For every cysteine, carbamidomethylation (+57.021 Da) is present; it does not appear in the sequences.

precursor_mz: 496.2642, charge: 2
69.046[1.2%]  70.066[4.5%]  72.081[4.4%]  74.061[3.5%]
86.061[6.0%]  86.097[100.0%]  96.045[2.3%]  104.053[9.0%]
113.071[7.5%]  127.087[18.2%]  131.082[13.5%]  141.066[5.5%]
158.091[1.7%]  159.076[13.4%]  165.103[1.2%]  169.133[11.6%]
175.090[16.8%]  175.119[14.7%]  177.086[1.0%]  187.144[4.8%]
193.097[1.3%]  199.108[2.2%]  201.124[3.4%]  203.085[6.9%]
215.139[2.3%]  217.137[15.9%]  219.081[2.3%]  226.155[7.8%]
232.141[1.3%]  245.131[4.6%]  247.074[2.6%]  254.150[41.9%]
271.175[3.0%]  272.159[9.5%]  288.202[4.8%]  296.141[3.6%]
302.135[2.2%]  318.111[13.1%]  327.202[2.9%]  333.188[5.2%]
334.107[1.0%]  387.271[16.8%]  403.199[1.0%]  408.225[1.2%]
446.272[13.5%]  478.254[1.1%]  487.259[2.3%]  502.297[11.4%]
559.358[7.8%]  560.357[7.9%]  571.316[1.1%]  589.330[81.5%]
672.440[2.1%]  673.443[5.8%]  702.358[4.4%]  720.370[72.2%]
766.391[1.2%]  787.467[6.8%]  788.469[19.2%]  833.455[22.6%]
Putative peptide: GTLMSDVLR
Probability correct: 0.99
Calculated monoisotopic mass: 990.5168 Da; Precursor error: -3.0 ppm; Explained intensity: 72%; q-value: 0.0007
Peaks accounted for:
y(1): 175.119
y(2): 288.202
y(3): 387.271
y(4): 502.297
y(5): 589.330
y(6): 720.370
y(7): 833.455
b(2): 159.076
b(3): 272.159
b(4): 403.199
y(1)-NH3: 158.091
y(2)-NH3: 271.175
y(5)-H2O: 571.316
y(6)-H2O: 702.358
y(7)-H2O++: 408.225
b(2)-H2O: 141.066
b(3)-H2O: 254.150
a(2): 131.082
p-H2O++: 487.259
internal TL-CO: 187.144
internal TL: 215.139
internal LM-CO: 217.137
internal MS: 219.081
internal LM: 245.131
internal SDV: 302.135
internal MSD: 334.107
imm V: 72.081
imm T: 74.061
imm L/I: 86.097
imm M: 104.053
Looks chimeric with: AMDLILTGR (2+), giving b(2) 203.085, y(2) 232.141, b(3) 318.111, y(3) 333.188, y(4) 446.272, y(5) 559.358, y(6) 672.440, y(7) 787.467

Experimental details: Material from Methylocystis hydrogenophila was analysed. The sample: strain: SC2; material: cells. For digestion, trypsin was used. Data acquired on Q Exactive.